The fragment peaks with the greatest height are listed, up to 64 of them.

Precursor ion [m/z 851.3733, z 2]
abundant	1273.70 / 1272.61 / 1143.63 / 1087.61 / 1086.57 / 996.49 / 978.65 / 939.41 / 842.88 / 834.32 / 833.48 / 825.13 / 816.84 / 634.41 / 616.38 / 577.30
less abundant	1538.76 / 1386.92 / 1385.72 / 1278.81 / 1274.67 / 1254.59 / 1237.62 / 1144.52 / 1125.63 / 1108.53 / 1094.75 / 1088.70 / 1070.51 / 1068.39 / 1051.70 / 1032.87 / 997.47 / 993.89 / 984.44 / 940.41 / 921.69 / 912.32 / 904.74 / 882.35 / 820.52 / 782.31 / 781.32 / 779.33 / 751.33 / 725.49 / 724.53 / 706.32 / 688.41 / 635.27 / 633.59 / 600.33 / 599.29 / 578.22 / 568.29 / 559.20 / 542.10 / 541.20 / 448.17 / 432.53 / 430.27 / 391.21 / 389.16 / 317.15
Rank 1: NSDLEFNTFWD[Carbamidomethyl]EK, probability 0.40; NSDLEFNTFWDE[Carbamidomethyl]K, probability 0.35
Too few site-determining ions to place the modification firmly.
Peak identities (top candidate): 448.17 y3, 634.41 y4, 781.32 y5, 882.35 y6, 996.49 y7, 1143.63 y8, 1272.61 y9, 1385.72 y10, 317.15 b3, 430.27 b4, 559.20 b5, 706.32 b6, 820.52 b7, 921.69 b8, 1068.39 b9, 1254.59 b10, 1125.63 y8-H2O, 541.20 b5-H2O, 542.10 b5-NH3, 688.41 b6-H2O, 1237.62 b10-NH3, 1538.76 b12-NH3, 635.27 y4 isotope, 997.47 y7 isotope, 1144.52 y8 isotope, 1273.70 y9 isotope, 1386.92 y10 isotope

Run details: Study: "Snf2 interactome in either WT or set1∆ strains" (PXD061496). Organism of origin: Saccharomyces cerevisiae. The study asks whether the histone H3K4 methyltransferase complex SET1C/COMPASS interacts with and methylates the SWI/SNF remodeler subunit Snf2 in vivo. GFP-tagged Snf2 was affinity-purified with GFP nanobodies from wild-type and set1 deletion yeast strains (three biological replicates each, plus untagged controls), and co-purifying proteins and modifications were identified by LC-MS/MS. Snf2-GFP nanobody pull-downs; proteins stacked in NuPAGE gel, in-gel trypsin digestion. Conditions of this sample: material: Snf2-GFP affinity purification; extract: GFP nanobody pull-down, in-gel trypsin digest. The enzyme used for digestion was trypsin. Tandem mass spectra were obtained on Orbitrap Fusion. Expect fragment mass errors of up to 0.5 m/z.